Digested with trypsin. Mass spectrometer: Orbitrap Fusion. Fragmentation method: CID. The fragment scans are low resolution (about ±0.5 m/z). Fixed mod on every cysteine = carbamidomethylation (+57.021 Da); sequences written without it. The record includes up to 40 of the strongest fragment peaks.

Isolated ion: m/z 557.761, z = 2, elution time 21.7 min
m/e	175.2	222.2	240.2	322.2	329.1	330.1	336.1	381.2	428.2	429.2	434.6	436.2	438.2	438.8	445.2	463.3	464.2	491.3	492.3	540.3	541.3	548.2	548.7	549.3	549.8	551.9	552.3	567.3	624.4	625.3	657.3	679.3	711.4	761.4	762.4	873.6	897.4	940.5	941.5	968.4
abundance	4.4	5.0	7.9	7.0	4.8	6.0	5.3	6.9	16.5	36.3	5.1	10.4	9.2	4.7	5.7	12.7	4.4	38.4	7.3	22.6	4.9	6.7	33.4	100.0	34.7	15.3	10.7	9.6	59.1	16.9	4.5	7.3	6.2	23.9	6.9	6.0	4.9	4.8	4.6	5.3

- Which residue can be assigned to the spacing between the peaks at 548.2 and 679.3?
  Difference 131.1, in line with methionine (M) (residue mass 131.0).

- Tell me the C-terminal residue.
  Arginine (R).

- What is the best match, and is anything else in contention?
  [Gln->pyro-Glu]-QKNHGMNFR
Conf.: 0.99
Next best: nothing close

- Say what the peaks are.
  y1 175.2 | b2-H2O 222.2 | b2 240.2 | y2 322.2 | b3-H2O 336.1 | y6++ 381.2 | y3 436.2 | y7++ 438.2 | a4 463.3 | b4 491.3 | b4 M+1 492.3 | b5 548.2 | p-H2O++ 548.7 | p-NH3++ 549.8 | y4 567.3 | y5 624.4 | y5 M+1 625.3 | b6 679.3 | y6 761.4 | y6 M+1 762.4 | b8 940.5